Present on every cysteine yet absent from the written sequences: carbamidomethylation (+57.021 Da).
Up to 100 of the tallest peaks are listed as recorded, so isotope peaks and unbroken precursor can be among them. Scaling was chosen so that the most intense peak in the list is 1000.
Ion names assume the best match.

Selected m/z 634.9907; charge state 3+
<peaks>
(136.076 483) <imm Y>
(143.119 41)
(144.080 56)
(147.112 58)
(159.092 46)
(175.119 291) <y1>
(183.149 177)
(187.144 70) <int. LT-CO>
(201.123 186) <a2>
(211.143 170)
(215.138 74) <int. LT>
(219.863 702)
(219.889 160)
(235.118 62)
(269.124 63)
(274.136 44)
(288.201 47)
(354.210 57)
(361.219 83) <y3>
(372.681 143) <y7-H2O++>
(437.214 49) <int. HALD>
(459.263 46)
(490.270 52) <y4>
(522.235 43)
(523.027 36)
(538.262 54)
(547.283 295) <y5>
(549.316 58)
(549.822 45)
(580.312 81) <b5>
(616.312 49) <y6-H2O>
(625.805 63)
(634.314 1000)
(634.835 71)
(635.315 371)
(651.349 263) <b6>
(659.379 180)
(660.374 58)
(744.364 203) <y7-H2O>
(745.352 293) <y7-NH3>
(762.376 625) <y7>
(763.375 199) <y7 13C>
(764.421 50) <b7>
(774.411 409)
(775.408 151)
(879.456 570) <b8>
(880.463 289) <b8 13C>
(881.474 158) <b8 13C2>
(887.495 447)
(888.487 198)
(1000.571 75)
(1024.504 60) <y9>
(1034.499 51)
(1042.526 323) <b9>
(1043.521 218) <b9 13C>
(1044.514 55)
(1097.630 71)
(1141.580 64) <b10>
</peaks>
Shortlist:
1) DLLTHALDYVQSGESVR - 99%
Modifications: none | Monoisotopic mass: 1901.9483 Da | Precursor mass error: +1.0 ppm | Explained intensity: 50% | Bonds covered: 10 of 16 | Protein: UDP-glucose:glycoprotein glucosyltransferase (Uggt, Q09332) | Measured neutral mass: 1901.950 Da | Residues the ladder does not order: D1-H5, Q11-S12, S15-V16
Probable second peptide in the scan: GNPLLDAVNSLR/2 at m/z 634.85, with b3 269.124, y2 288.201, y6 659.379, y7 774.411, y8 887.495, y10 1097.630

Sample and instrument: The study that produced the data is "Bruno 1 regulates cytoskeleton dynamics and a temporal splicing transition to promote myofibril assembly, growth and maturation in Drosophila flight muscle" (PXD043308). Sample from Drosophila melanogaster. Sample details: material: flight muscle. The protease here was trypsin. Acquired on Q Exactive HF with HCD.